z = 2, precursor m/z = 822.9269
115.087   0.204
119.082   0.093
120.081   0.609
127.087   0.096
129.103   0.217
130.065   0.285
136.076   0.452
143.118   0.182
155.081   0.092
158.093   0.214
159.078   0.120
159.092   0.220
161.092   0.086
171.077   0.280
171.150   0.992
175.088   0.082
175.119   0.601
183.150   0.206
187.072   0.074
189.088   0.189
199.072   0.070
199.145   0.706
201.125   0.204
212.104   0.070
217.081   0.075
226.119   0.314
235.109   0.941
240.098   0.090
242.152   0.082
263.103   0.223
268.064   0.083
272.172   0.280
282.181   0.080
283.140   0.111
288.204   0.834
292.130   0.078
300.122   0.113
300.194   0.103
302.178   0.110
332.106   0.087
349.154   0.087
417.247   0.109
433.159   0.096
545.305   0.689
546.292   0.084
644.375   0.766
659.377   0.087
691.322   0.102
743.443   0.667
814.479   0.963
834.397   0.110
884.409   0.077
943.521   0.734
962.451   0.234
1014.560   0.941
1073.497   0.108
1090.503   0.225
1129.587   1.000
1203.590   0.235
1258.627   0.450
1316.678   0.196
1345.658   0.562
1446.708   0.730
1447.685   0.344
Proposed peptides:
#1 VVTSEDAEAVVGAELR - high
Modifications: none; Calculated monoisotopic mass: 1643.8366 Da; Share of listed intensity explained: 64%; Backbone bonds with an ion: 13 of 15
Annotated peaks: 158.093 y1-NH3+; 159.078 int DA-CO; 161.092 int TS-CO; 171.077 int TS-H2O; 171.150 a2+; 175.119 y1+; 187.072 int DA; 189.088 int TS; 199.072 int SE-H2O; 199.145 b2+; 201.125 int VT; 217.081 int SE; 282.181 b3-H2O+; 288.204 y2+; 300.194 b3+; 417.247 y3+; 433.159 int TSED; 545.305 y5+; 644.375 y6+; 743.443 y7+; 814.479 y8+; 884.409 b9-H2O+; 943.521 y9+; 1014.560 y10+; 1129.587 y11+; 1258.627 y12+; 1345.658 y13+; 1446.708 y14+

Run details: The sample was sourced from Arabidopsis thaliana. Conditions of this sample: strain: Col-0; genotype: wild type; extract: heat-stable protein fraction. The digestion used trypsin. Setup: Q Exactive HF, HCD.